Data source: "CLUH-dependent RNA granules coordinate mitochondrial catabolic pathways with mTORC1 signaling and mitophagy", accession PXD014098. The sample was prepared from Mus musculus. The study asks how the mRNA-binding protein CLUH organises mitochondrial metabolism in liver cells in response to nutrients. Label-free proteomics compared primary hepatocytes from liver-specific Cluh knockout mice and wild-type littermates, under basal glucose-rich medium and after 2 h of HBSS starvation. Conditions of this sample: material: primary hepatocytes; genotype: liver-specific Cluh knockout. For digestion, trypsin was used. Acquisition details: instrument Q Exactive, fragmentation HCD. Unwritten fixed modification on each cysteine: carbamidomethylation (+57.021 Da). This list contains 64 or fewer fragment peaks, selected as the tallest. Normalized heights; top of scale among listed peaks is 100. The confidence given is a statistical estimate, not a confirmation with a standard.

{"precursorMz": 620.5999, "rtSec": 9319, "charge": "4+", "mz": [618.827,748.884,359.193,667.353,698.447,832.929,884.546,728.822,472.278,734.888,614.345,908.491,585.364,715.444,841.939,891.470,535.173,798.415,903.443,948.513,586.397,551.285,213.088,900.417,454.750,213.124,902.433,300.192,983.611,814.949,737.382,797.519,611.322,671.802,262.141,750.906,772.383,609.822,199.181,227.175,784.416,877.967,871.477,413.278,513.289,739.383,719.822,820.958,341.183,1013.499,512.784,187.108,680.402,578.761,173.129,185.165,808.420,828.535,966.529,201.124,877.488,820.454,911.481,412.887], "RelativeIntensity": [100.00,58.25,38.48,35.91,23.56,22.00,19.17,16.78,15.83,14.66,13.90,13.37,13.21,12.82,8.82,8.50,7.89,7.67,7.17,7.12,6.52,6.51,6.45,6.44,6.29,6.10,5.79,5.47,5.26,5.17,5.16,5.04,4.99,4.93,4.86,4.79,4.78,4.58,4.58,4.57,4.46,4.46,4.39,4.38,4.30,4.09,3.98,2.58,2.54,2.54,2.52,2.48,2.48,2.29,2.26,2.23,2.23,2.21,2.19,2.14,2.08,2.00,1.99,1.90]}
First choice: ALRQNGRDLPDPYVSVLLLPDK
How sure: 99%
Molecular formula: C111H183N31O33; Cleavages seen: 12 of 21; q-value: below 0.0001; Observed mass: 2478.370 Da; Order taken from the database: A1-D8, P10-D11, D21-K22
Peak annotations: b11 2+ 618.827; b13 2+ 748.884; y3 359.193; b12 2+ 667.353; y6 698.447; b15-H2O 2+ 832.929; y8 884.546; y4 472.278; y5 585.364; b15 2+ 841.939; b16 2+ 891.470; b14 2+ 798.415; int. PD 213.088; int. SVL 300.192; y9 983.611; y7 797.519; y2 262.141; b11-H2O 2+ 609.822; int. LL-CO 199.181; int. LL 227.175; int. SVLL 413.278; y3-H2O 341.183; b9 2+ 512.784; int. VS 187.108; b8 911.481; b11 3+ 412.887